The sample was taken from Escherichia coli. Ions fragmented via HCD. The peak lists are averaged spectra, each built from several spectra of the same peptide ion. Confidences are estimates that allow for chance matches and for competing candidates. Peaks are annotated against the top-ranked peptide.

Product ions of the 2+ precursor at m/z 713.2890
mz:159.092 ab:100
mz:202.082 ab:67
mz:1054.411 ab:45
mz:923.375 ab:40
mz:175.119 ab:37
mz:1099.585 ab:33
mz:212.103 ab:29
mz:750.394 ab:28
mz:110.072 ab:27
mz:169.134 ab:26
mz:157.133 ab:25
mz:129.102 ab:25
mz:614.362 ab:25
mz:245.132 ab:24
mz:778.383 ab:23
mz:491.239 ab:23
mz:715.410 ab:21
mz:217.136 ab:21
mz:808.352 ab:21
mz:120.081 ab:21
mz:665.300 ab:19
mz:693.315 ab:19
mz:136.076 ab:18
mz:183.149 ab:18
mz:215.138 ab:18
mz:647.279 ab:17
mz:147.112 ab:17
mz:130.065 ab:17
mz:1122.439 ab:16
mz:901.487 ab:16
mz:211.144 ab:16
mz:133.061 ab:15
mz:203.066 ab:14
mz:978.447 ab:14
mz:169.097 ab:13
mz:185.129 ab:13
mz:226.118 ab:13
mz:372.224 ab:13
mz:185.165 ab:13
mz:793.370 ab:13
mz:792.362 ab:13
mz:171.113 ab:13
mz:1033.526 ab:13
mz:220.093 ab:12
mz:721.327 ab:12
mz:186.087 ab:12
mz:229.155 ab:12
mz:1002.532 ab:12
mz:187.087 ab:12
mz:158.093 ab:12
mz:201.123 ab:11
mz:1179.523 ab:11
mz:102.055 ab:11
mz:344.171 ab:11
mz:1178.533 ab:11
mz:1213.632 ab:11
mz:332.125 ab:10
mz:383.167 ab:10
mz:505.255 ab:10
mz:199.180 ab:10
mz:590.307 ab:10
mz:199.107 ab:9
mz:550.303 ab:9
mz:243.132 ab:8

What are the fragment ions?
175.119: y1 +R, 491.239: y4 +GQM, 590.307: y5 +V, 693.315: y6 +C, 808.352: y7 +D, 923.375: y8 +D, 1054.411: y9 +M, 186.087: b3 +GGA, 158.093: a3, 159.092: imm W

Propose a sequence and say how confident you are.
GGAWMDDCVGQMR (confidence 99%)